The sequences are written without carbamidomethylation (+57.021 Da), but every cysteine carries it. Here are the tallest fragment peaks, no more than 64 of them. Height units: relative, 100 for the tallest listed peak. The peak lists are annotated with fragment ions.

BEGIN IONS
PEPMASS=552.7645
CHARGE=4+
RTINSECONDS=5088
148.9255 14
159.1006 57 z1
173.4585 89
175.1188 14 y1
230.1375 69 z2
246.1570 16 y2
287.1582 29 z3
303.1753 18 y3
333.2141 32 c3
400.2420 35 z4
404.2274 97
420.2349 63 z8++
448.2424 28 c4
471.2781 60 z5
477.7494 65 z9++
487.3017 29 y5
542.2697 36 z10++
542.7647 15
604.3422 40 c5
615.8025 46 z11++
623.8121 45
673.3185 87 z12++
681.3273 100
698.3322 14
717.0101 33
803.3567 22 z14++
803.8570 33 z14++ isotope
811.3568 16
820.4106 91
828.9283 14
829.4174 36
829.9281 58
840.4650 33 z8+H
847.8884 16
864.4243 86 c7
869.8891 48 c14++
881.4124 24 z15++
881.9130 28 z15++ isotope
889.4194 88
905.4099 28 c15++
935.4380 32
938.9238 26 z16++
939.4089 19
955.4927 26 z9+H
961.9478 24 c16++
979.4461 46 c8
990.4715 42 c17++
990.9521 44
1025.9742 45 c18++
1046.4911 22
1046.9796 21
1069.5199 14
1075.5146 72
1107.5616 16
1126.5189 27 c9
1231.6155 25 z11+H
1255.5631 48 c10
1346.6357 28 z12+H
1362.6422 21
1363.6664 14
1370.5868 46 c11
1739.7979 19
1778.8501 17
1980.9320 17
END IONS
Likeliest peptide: TTLDRMEDFEDDPRALGAR (0.99)
PTMs: none | Elemental formula: C91H146N28O34S | Calculated mass: 2207.0277 Da | Intensity explained: 57% | Cleavages seen: 13 of 18 | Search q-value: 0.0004 | Source protein: WD repeat-containing protein 13 (Wdr13, Q91V09) | Location: 88-106 | Observed mass: 2207.029 Da

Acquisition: The specimen is from Mus musculus. Synaptosomes/microsomes isolated by sucrose-gradient centrifugation, cross-linked with 1 mM DSSO, reduced, alkylated, Lys-C/trypsin digested, SCX fractionated; C18 reversed-phase LC on Orbitrap with CID-MS2-MS3-ETD-MS2 acquisition. The sample: run type: fraction series; strain: C57BL/6; material: cerebellum; extract: synaptosome fraction; treatment: DSSO cross-linking; fraction: SCX fraction 17. The protease used was trypsin. Fragmentation was carried out by ETD, with LTQ Orbitrap Elite as the instrument.